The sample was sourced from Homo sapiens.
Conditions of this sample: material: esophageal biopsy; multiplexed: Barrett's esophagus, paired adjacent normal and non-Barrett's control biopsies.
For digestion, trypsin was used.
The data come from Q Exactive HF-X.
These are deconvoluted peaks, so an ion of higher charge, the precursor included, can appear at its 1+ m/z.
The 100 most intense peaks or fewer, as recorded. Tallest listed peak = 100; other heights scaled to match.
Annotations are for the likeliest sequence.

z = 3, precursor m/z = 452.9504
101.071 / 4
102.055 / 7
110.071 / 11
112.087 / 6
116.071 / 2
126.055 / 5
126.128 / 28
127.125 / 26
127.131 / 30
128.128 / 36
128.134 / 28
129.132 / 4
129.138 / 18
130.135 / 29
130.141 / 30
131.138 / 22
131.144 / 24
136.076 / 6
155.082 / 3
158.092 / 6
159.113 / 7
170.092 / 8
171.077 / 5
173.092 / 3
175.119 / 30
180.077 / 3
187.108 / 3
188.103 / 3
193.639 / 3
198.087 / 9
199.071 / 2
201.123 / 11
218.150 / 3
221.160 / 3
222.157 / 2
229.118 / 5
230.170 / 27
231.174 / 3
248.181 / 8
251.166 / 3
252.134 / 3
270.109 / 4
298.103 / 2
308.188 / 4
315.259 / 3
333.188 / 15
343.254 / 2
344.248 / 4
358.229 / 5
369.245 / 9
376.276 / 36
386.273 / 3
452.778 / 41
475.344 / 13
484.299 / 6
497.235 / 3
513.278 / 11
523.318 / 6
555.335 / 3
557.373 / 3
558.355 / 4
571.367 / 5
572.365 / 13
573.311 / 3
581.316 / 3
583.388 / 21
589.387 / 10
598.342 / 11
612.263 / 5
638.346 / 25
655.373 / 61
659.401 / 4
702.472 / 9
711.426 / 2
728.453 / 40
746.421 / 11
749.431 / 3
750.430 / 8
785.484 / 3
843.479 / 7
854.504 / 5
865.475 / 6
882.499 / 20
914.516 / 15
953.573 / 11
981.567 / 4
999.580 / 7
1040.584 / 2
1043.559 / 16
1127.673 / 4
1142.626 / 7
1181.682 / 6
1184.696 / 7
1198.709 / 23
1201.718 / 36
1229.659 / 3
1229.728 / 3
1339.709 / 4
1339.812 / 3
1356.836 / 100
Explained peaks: 112.09 [immonium R-NH3]; 126.13 [reporter ion]; 127.13 [reporter ion]; 127.13 [reporter ion]; 128.13 [reporter ion]; 128.13 [reporter ion]; 129.13 [reporter ion]; 129.14 [reporter ion]; 130.14 [reporter ion]; 130.14 [reporter ion]; 131.14 [reporter ion]; 131.14 [reporter ion]; 193.64 [b1²⁺]; 230.17 [whole tag]; 231.17 [whole tag M+1]; 270.11 [int(PGD)]; 376.28 [y1]; 386.27 [b1]; 475.34 [y2]; 497.24 [int(PGDLN)]; 523.32 [b3-NH3]; 572.37 [y3-NH3]; 589.39 [y3]; 638.35 [b4-NH3]; 655.37 [b4]; 702.47 [y4]; 854.50 [a6]; 865.48 [b6-NH3]; 882.50 [b6]; 953.57 [a7]; 981.57 [b7]; 1356.84 [parent]
Best hit: [TMT6plex]-RPGDLNVK[TMT6plex]
Probability: 0.98
Modifications: a TMT 6/10/11-plex tag on the N-terminus and a TMT 6/10/11-plex tag on K8 | Chemical formula: C54[13C]8H107N15[15N]2O16 | Theoretical neutral mass: 1355.8291 Da | Precursor mass error: +0.2 ppm | Cleavages seen: 5 of 7 | Protein match: SWI/SNF-related matrix-associated actin-dependent regulator of chromatin subfamily D member 2 (SMARCD2, Q92925) | Residues: 290-297 | Stretches of unproven order: P2-D4